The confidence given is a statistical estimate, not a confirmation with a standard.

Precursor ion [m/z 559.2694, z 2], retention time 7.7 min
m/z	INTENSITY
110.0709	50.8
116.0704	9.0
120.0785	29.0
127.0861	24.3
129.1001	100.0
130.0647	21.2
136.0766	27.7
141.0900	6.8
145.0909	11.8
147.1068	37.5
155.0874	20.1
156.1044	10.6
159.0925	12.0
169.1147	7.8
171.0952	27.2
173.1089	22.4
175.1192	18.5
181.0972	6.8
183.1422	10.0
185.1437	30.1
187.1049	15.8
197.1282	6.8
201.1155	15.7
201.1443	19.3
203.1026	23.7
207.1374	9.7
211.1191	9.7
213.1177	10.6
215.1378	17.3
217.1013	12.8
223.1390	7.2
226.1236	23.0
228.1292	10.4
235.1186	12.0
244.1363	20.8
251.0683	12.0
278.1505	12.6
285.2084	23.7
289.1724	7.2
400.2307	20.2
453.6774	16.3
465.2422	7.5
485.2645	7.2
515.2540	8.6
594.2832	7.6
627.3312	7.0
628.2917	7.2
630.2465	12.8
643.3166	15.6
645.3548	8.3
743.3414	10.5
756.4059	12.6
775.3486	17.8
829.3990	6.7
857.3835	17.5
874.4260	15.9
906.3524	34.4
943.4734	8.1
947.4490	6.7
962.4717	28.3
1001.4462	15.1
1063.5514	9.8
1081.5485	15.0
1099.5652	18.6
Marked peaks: 175.1192 = y1; 400.2307 = y3; 515.2540 = y4; 643.3166 = y5; 756.4059 = y6; 203.1026 = a2
Assignment: ETMLQDPQR
Reliability: 0.90
Elemental formula: C45H76N14O17S
Calculated monoisotopic mass: 1116.5234 Da
Mass error: +0.8 ppm
Explained intensity: 9%
Cleavages seen: 5 of 8
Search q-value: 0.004
Measured neutral mass: 1116.524 Da
Order taken from the database: E1-M3, P7-Q8

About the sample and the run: Proteins were cut into peptides with trypsin.